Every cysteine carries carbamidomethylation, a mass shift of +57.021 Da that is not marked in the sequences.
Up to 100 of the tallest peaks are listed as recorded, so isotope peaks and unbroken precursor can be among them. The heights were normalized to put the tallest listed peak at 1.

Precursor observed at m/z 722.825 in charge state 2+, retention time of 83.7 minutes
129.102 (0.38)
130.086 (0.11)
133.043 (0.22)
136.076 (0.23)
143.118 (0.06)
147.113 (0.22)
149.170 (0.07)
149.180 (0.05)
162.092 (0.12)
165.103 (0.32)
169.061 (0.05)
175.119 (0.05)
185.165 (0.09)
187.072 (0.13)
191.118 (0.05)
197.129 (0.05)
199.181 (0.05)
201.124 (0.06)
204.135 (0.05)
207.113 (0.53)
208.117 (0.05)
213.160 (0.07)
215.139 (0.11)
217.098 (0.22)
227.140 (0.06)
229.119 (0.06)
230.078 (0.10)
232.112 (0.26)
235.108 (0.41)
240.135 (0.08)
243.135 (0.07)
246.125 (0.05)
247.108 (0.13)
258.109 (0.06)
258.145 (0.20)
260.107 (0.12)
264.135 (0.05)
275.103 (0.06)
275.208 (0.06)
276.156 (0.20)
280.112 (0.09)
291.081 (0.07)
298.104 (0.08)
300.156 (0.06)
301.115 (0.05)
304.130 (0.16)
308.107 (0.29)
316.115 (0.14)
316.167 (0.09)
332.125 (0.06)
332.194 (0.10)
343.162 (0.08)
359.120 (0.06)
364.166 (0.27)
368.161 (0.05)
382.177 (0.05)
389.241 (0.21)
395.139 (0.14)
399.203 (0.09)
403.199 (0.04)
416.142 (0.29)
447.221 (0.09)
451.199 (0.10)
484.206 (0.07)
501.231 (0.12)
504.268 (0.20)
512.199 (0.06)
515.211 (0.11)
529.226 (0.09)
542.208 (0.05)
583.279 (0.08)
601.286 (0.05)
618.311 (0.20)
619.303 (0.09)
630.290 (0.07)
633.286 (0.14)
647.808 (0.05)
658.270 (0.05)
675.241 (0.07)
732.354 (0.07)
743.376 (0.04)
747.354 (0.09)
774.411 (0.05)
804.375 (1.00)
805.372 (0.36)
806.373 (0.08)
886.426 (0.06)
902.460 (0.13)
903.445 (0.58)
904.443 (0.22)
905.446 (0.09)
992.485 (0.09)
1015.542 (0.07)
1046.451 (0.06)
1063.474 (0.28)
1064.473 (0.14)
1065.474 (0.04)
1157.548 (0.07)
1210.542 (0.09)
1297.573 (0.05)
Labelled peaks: 147.113 [y1], 276.156 [y2], 389.241 [y3], 504.268 [y4], 618.311 [y5], 747.354 [y6], 804.375 [y7], 903.445 [y8], 1063.474 [y9], 1210.542 [y10], 1297.573 [y11], 235.108 [b2], 382.177 [b3], 542.208 [b4], 129.102 [y1-H2O], 130.086 [y1-NH3], 258.145 [y2-H2O], 601.286 [y5-NH3], 886.426 [y8-NH3], 1046.451 [y9-NH3], 217.098 [b2-H2O], 364.166 [b3-H2O], 207.113 [a2], 169.061 [internal GE-H2O], 187.072 [internal GE], 201.124 [internal DI-CO], 215.139 [internal IE-CO], 229.119 [internal DI], 230.078 [internal ND], 232.112 [internal CV-CO], 243.135 [internal IE], 260.107 [internal CV], 280.112 [internal FC-CO], 301.115 [internal GEN], 308.107 [internal FC], 343.162 [internal NDI], 359.120 [internal END], 395.139 [internal SFC], 416.142 [internal GEND], 133.043 [imm. C(cam)], 208.117 [a2 13C], 805.372 [y7 13C], 806.373 [y7 13C2], 904.443 [y8 13C], 905.446 [y8 13C2], 1064.473 [y9 13C], 1065.474 [y9 13C2]
Hits:
* FSFCVGENDIEK [99%]
Formula: C63H93N15O22S
Theoretical neutral mass: 1443.6340 Da
Intensity explained: 66%
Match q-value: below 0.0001
Protein match: Aminotransferase (aspC, D5RCE4)
Protein positions: 371-382
Protein's organism: Fusobacterium nucleatum
Precursor neutral mass: 1443.635 Da

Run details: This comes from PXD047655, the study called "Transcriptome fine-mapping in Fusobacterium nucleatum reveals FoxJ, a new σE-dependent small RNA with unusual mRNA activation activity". The sample was obtained from Fusobacterium nucleatum subsp. nucleatum ATCC 23726. Sample conditions: strain: ATCC 23726; material: cells; genome: NZ_CP028109.1. Enzyme used for proteolysis: trypsin. Acquired on Orbitrap Fusion with HCD.